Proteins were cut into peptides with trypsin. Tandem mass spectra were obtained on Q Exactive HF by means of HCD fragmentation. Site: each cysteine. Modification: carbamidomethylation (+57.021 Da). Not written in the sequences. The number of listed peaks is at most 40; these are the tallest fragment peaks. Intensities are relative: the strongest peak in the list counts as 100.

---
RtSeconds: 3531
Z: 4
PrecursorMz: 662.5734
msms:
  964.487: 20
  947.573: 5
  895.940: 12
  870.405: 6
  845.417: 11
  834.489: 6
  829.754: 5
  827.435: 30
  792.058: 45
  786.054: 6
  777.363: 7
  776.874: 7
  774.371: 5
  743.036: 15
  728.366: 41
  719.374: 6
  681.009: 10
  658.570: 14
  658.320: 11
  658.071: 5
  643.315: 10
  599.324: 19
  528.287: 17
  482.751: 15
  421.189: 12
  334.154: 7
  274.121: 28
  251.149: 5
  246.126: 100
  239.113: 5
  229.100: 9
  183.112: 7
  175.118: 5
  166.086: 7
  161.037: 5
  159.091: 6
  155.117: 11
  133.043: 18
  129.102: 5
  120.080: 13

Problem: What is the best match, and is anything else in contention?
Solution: CLFWLHTHDTTGTIHVEAPQQR - 99%

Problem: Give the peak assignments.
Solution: immonium F at 120.080; a1 at 133.043; immonium W at 159.091; y1 at 175.118; internal-HT at 239.113; a2 at 246.126; internal-LH at 251.149; b2 at 274.121; internal-FW at 334.154; b3 at 421.189; y8++ at 482.751; y4 at 528.287; y5 at 599.324; y17+++ at 643.315; parent-H2O++++ at 658.071; parent-NH3++++ at 658.320; parent-NH3++++ iso1 at 658.570; y18+++ at 681.009; y13++ at 719.374; y6 at 728.366; y19+++ at 743.036; y20+++ at 792.058; y7 at 827.435; y21+++ at 829.754; y15++ at 845.417; y16++ at 895.940; y8 at 964.487

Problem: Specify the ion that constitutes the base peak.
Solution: m/z 246.126 is due to a2, that is, the first 2 residues (CL), charge 1+, minus CO.

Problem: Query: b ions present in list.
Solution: b2 and b3.

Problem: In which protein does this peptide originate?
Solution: Uncharacterized protein (NVIE_013950, A0A060HK17), residues 95 to 116.